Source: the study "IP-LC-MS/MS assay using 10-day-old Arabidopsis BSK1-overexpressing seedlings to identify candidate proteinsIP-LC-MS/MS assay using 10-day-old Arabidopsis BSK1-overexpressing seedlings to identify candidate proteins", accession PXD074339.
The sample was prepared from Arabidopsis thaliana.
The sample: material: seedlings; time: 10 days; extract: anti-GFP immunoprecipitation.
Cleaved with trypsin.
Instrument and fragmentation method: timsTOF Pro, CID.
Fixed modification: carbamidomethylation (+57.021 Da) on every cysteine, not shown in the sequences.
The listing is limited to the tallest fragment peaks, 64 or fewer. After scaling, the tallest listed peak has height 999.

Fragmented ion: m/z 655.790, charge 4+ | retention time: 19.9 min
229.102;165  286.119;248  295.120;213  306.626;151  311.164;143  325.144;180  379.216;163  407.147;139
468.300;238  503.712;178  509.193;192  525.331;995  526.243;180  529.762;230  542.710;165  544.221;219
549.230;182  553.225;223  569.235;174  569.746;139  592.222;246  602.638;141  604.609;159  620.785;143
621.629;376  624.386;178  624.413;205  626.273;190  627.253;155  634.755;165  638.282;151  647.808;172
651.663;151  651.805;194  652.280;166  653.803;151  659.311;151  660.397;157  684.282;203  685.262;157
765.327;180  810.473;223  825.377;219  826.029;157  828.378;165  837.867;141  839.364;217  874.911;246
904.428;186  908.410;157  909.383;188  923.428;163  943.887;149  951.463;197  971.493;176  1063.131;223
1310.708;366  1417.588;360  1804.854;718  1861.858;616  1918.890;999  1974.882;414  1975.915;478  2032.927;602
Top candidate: QSGGGNSGGGGGGGRPCYSCGEVGHLAK - 90%
Modifications: only the fixed ones
Bonds covered: 11 of 27
Residues whose order the peaks leave open: Q1-S7, G12-P16, C17-C20, G21-E22, H25-A27
Annotation: y19+ (1918.890) | y5+ (525.331) | y17+ (1804.854) | y18+ (1861.858) | y21+ (2032.927) | y20+ (1975.915) | internal GGGN (286.119) | y4+ (468.300) | y8+ (810.473) | b27+++ (825.377) | b9-H2O+ (684.282) | y6+ (624.386) | internal GHLA (379.216) | b9-NH3+ (685.262) | b8-H2O+ (627.253) | y20+++ (659.311) | b16++ (620.785)